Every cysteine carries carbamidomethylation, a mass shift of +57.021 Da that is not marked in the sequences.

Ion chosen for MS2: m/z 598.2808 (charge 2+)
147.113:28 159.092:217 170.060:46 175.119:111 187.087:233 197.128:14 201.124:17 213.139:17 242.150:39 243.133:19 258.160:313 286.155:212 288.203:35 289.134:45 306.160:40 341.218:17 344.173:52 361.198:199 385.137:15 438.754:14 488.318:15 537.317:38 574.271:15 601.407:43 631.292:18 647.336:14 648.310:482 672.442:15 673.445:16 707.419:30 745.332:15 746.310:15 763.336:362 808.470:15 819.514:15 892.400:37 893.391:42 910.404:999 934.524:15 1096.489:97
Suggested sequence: VWFDGTEWR
Certainty: 99%
Other contenders: none found
Modified residues: none; Elemental formula: C57H74N14O15; Error: +1.0 ppm; Backbone bonds with an ion: 6 of 8; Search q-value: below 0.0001; Taxon: Bdellovibrio bacteriovorus; Neutral mass: 1194.547 Da
Peak labels: 159.092 Imm-W, 175.119 y1, 258.160 a2, 286.155 b2, 344.173 y2-NH3, 361.198 y2, 648.310 y5, 745.332 y6-H2O, 746.310 y6-NH3, 763.336 y6, 892.400 y7-H2O, 910.404 y7, 1096.489 y8

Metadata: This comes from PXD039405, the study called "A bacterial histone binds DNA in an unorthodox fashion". The sample: organism: Bdellovibrio bacteriovorus; material: cells; extract: whole cell extract; method: Q Exactive, HCD, 120 min gradient. Peptides were generated by digestion with trypsin. MS2 fragmentation method: HCD.